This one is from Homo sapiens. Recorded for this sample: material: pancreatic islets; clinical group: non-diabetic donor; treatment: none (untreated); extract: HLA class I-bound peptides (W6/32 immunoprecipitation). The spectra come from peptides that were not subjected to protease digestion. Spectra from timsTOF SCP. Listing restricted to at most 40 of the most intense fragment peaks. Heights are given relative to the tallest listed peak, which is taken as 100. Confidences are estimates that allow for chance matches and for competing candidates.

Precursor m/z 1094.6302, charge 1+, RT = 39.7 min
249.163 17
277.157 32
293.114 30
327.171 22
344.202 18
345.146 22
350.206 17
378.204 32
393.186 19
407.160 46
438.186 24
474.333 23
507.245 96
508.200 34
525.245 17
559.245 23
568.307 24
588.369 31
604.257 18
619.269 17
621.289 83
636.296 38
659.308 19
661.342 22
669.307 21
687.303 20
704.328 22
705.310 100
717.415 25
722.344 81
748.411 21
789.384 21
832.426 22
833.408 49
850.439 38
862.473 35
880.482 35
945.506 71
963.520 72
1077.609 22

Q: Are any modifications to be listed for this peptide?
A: No, none.

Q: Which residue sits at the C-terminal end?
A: The residue is leucine or isoleucine (L/I).

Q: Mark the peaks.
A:
y4: 474.33
y5: 588.37
y6: 717.42
y7: 880.48
b3: 378.20
b4: 507.25
b5: 621.29
b6: 722.34
b7: 850.44
b8: 963.52
y7-H2O: 862.47
b5-NH3: 604.26
b6-H2O: 704.33
b6-NH3: 705.31
b7-H2O: 832.43
b7-NH3: 833.41
b8-H2O: 945.51
a3: 350.21
precursor-NH3: 1077.61
internal LY-CO: 249.16
internal LY: 277.16
internal YE: 293.11
internal ENT: 345.15
internal YEN: 407.16
internal YENT: 508.20

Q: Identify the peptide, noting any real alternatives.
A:
#1 TLYENTKLL, probability 99%

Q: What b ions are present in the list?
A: b3, b4, b5, b6, b7 and b8.

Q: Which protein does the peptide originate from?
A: Tetraspanin-8 (TSPAN8, P19075), residues 120 to 128.